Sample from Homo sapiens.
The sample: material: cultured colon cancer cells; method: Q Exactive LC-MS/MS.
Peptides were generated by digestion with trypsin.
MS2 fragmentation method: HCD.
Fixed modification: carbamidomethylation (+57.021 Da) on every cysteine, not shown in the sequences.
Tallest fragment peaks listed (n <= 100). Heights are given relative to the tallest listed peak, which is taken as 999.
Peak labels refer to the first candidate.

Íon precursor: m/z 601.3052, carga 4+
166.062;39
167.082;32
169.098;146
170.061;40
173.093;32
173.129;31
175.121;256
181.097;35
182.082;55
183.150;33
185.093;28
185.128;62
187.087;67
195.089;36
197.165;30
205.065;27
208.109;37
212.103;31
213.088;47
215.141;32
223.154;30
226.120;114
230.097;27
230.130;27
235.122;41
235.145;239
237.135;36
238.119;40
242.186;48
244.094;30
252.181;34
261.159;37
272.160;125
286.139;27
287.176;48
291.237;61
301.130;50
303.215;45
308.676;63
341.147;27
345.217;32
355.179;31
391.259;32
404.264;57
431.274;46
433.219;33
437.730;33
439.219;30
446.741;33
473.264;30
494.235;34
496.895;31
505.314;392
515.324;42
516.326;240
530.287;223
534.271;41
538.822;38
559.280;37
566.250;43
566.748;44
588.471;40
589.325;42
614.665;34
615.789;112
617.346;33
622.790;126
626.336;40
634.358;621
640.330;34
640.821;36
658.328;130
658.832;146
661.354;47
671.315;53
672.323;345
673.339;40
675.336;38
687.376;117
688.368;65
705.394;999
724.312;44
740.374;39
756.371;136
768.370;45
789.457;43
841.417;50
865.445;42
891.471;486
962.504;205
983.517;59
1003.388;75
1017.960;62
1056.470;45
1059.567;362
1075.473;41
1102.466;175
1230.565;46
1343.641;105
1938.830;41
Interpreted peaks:
y1 +R	175.12
y2 +K	303.22
y3 +T	404.26
y4 +T	505.31
y5 +E	634.36
y6 +A	705.39
y7 +W	891.47
y8 +A	962.50
y9 +P	1059.57
y9²⁺	530.29
b2 +LK	242.19
b8	983.52
b11²⁺ +M[Oxidation]GG	622.79
b12 +V	1343.64
b12²⁺	672.32
b14²⁺ +PA	756.37
y5-H2O²⁺	308.68
y6-H2O	687.38
y6-NH3	688.37
y7-NH3²⁺	437.73
internal PA	169.10
internal M[Oxidation]G	205.07
internal PAW	355.18
Candidate sequences:
#1 LKEEFQHAM[Oxidation]GGVPAWAETTKR, probability 99%
Mods: oxidation on M9 | Error: +2.8 ppm | Bond coverage: 12 of 20 | From protein: U3 small nucleolar RNA-associated protein 18 homolog (UTP18, Q9Y5J1) | Residues: 182-202 | Measured neutral mass: 2401.192 Da | Stretches of unproven order: L1-K2, E3-A8, M9-G11